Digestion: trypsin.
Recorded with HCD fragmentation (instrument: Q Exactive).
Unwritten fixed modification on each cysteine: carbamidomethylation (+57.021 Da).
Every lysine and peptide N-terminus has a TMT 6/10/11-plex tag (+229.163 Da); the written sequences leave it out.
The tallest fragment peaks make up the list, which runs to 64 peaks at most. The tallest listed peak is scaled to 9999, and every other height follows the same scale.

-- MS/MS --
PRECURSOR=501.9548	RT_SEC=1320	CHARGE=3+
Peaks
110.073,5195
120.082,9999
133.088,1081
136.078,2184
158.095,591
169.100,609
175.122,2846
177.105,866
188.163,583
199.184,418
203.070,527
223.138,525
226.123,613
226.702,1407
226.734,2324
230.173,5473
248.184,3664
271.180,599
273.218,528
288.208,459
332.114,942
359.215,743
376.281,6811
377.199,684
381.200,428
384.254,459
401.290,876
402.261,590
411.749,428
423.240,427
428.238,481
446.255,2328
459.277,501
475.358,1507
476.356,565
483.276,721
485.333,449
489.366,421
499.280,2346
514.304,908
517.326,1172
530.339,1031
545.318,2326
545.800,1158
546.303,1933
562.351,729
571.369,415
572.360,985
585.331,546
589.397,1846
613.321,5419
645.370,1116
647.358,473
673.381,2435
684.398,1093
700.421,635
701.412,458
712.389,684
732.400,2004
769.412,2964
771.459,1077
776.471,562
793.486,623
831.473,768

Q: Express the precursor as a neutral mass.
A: First m/z − 1.00728, then × 3: 1502.843 Da.

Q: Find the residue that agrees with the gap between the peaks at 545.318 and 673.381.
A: Difference 128.063, in line with glutamine (Q) (residue mass 128.059).

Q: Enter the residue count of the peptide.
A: Residue count: 11.

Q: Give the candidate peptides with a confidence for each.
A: ESVQVSDEILR
Probability: 0.99

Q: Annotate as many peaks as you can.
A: tag ion = 230.173, y1 = 175.122, b4 = 673.381, b2 = 446.255, b3 = 545.318, y6 = 732.400, a3 = 517.326, y5 = 645.370, y4 = 530.339, int(SDE) = 332.114, y3 = 401.290, y7 = 831.473, b1 = 359.215, y2-NH3 = 271.180, y1-NH3 = 158.095, b2-H2O = 428.238, y2 = 288.208

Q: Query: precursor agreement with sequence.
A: Calculated m/z: 501.9454; error: +18.8 ppm.

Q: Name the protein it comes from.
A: Eukaryotic translation initiation factor isoform 4G-2 (EIF(ISO)4G2, O82233), residues 69 to 79; it is shared, with other genes numbering 2.

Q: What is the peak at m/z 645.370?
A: The ion y5 accounts for m/z 645.370: the last 5 residues (DEILR), charge 1+.

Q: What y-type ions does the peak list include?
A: y1, y2, y3, y4, y5, y6 and y7.